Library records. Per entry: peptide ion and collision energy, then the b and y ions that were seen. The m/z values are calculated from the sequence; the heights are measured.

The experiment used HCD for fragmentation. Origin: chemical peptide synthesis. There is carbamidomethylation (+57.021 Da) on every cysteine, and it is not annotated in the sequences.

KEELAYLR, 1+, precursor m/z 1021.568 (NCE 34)
175.119	100	y1+
258.145	13	b2+
288.203	19	y2+
387.187	16	b3+
451.266	10	y3+
500.271	18	b4+
522.303	19	y4+
571.309	36	b5+
635.388	91	y5+
734.372	42	b6+
764.430	82	y6+
847.456	45	b7+
893.473	10	y7+

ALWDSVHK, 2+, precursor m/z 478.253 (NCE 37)
147.113	15	y1+
185.128	23	b2+
284.172	100	y2+
383.240	9	y3+
386.193	5	y6++
442.735	2	y7++
470.272	37	y4+
585.299	61	y5+
771.378	73	y6+
884.462	3	y7+

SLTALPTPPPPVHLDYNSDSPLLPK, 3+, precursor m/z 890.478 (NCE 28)
147.113	1	y1+
201.123	8	b2+
244.166	24	y2+
302.171	12	b3+
357.250	4	y3+
373.208	43	b4+
486.292	24	b5+
567.386	3	y5+
583.345	1	b6+
654.419	7	y6+
684.393	2	b7+
769.445	1	y7+
847.941	1	y15++
856.477	1	y8+
896.467	11	y16++
944.994	11	y17++
970.520	1	y9+
993.520	100	y18++
1044.044	6	y19++
1092.570	49	y20++
1133.584	2	y10+
1149.112	4	y21++
1184.631	1	y22++
1235.155	1	y23++
1248.611	2	y11+
1361.695	1	y12+
1498.754	1	y13+
1694.875	1	y15+
1791.928	2	y16+
1888.980	2	y17+